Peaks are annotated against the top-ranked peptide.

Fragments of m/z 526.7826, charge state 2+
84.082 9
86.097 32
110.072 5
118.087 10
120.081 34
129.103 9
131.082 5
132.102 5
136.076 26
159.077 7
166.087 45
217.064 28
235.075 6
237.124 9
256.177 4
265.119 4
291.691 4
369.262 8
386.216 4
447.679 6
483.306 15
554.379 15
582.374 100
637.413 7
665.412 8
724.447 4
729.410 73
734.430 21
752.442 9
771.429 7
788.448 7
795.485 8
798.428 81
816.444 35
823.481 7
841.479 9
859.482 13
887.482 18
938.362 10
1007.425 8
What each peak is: y1+ (166.09) | y2+ (237.12) | b2+ (256.18) | b3+ (369.26) | b5+ (483.31) | b6+ (582.37) | b6++ (291.69) | b7+ (729.41) | b8+ (816.44) | b9+ (887.48) | b7-CH4SO+ (665.41) | b8-CH4SO+ (752.44) | b8-H2O+ (798.43) | b9-CH4SO+ (823.48) | a6+ (554.38) | a8+ (788.45) | a9+ (859.48) | SA-CO internal (131.08) | SA internal (159.08) | M[Oxidation]S-H2O internal (217.06) | M[Oxidation]S internal (235.08) | L/I immonium (86.10) | F immonium (120.08)
Peptide call: RVLGGVM[Oxidation]SAF, 99%
Modified residues: oxidation on M7; Calculated monoisotopic mass: 1051.5485 Da; Intensity explained: 79%; Bond coverage: 7 of 9; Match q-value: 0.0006

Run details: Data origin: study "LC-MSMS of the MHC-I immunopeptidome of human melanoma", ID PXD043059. Taxonomy: Homo sapiens. Sample details: extract: MHC class I immunoprecipitated peptides. Protease digestion: not performed. The data come from orbitrap.